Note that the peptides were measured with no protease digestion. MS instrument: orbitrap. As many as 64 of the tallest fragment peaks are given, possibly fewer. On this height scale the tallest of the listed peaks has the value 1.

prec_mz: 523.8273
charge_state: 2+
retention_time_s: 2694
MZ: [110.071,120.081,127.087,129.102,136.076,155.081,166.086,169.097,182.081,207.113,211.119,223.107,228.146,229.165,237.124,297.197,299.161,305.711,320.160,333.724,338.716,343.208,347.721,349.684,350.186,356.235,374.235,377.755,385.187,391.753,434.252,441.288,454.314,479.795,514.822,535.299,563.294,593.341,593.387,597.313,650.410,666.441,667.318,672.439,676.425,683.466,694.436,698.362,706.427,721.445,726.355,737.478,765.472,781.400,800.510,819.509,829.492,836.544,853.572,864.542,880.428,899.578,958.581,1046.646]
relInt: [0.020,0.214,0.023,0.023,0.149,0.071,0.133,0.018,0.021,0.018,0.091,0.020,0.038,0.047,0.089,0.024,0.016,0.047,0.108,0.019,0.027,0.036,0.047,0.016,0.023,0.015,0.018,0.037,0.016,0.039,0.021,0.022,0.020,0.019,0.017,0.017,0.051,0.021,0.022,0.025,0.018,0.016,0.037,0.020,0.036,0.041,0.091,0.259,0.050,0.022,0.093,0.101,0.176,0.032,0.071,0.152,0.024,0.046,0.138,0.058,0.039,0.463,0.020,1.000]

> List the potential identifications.
1) ARIIRTAVF | confident

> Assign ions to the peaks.
166.086: y1 +F
593.341: y5
706.427: y6 +I
819.509: y7 +I
228.146: b2 +AR
454.314: b4 +II
305.711: b5(2+) +R
356.235: b6(2+) +T
391.753: b7(2+) +A
441.288: b8(2+) +V
958.581: y8-NH3
479.795: y8-NH3(2+)
211.119: b2-NH3
593.387: b5-NH3
297.197: b5-NH3(2+)
694.436: b6-NH3
347.721: b6-NH3(2+)
765.472: b7-NH3
864.542: b8-NH3
514.822: precursor-H2O(2+)
1046.646: precursor
120.081: immonium F

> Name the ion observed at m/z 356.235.
The peak at m/z 356.235 belongs to b6(2+), i.e. the first 6 residues (ARIIRT), charge 2+.